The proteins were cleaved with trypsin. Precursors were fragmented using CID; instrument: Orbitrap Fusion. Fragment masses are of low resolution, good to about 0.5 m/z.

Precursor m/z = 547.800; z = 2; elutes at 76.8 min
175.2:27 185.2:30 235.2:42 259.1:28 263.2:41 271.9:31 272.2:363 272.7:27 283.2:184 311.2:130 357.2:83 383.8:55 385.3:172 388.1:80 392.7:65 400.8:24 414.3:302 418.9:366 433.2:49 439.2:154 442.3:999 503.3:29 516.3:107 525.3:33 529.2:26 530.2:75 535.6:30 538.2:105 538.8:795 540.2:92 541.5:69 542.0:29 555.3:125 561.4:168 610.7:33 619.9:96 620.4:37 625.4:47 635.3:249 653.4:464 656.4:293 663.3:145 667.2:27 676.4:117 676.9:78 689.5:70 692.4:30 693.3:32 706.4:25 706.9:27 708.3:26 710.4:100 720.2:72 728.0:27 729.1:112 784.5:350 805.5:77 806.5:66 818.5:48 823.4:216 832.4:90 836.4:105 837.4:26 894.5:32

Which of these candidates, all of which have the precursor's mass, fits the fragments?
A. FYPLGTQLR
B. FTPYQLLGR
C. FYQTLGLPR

C; FYQTLGLPR. A count of matched b and y ions gives 5 for A, 1 for B and 14 for C.

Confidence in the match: secure
Annotation: 175.2 y1 | 272.2 y2 | 385.3 y3 | 442.3 y4 | 555.3 y5 | 656.4 y6 | 784.5 y7 | 392.7 y7^2+ | 311.2 b2 | 439.2 b3 | 540.2 b4 | 653.4 b5 | 710.4 b6 | 823.4 b7 | 635.3 b5-18 | 692.4 b6-18 | 693.3 b6-17 | 805.5 b7-18 | 283.2 a2 | 625.4 a5 | 538.8 parent-18^2+